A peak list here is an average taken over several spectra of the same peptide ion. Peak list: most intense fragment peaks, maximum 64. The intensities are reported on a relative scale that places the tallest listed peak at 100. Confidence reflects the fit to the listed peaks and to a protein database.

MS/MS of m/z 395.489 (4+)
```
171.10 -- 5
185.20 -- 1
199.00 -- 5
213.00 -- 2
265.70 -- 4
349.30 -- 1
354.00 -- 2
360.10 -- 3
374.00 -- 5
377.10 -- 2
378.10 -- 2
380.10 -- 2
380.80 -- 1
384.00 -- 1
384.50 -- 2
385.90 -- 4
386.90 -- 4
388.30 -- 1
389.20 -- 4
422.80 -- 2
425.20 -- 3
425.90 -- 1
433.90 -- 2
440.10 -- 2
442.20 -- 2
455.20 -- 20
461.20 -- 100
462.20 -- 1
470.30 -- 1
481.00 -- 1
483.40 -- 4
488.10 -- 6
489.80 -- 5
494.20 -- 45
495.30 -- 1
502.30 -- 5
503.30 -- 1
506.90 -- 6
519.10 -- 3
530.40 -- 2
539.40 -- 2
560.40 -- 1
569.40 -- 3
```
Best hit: VVDKTAVQHVILTR (prob. 99%)
Mods: none
Elemental formula: C70H123N21O20
Calculated monoisotopic mass: 1577.9253 Da
Share of listed intensity explained: 73%
Protein match: Long-chain-fatty-acid--CoA ligase (fadD, P69451)
Location: 138-151
Organism: Escherichia coli
Peak assignments: 171.10 a2; 199.00 b2; 389.20 y3; 455.20 y12-H2O+++; 461.20 y12+++; 483.40 y8++; 489.80 b9++; 494.20 y13+++; 502.30 y4; 503.30 y4 isotope; 539.40 b10++; 569.40 y10++

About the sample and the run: The sample was prepared from Escherichia coli. MS2 fragmentation method: CID. The fragment scans are low resolution (about ±0.5 m/z).